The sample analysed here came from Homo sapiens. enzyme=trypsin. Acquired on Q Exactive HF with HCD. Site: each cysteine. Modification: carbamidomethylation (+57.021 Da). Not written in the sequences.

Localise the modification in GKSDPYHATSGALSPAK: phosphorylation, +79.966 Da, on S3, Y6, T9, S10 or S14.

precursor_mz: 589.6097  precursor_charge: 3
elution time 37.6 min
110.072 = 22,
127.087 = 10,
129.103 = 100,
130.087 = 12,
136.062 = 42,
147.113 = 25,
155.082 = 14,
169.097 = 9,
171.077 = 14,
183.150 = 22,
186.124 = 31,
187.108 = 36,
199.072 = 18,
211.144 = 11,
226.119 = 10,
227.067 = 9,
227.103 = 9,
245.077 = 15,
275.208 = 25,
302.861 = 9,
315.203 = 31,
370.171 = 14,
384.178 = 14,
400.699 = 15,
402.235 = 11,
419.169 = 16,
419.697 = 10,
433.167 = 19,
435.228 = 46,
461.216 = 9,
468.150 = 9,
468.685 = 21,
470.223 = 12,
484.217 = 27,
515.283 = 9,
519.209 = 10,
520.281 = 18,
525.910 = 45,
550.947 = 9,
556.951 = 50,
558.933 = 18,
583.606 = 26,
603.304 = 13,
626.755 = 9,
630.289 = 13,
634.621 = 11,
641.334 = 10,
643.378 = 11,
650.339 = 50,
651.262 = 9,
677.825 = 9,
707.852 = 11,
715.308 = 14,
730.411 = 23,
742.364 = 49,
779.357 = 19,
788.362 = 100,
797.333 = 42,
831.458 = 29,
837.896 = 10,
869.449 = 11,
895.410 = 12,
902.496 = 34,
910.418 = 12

With the modification on S3 there is a fit to b4 at 468.150, y13^2 at 650.339 and y14^2 at 707.852; with it on Y6 there is not. The evidence from y13^2 at 650.339, y9 at 831.458 and y10 at 902.496 fits S3 and not T9. Take y13^2 at 650.339, y9 at 831.458 and y10 at 902.496: this evidence fits S3 and not S10. The site of modification is S3; the peptide is GKS[Phospho]DPYHATSGALSPAK.

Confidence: 0.99
Peak assignments: 129.103 = y1-H2O, 556.951 = prec-H3PO4^3, 650.339 = y13^2, 742.364 = y15-H3PO4^2, 902.496 = y10, 186.124 = b2, 315.203 = y3, 831.458 = y9, 583.606 = prec-H2O^3, 147.113 = y1, 730.411 = y8, 110.072 = imm(H), 468.685 = b8^2, 433.167 = b7^2, 520.281 = y11^2, 384.178 = b7-H3PO4^2, 370.171 = b4-H3PO4, 630.289 = b6-H3PO4, 130.087 = y1-NH3, 470.223 = b9-H3PO4^2, 402.235 = y4, 643.378 = y7, 707.852 = y14^2, 419.697 = b8-H3PO4^2, 519.209 = b9^2, 641.334 = y13-H2O^2, 468.150 = b4, 169.097 = b2-NH3, 677.825 = b14-H3PO4^2, 626.755 = b12^2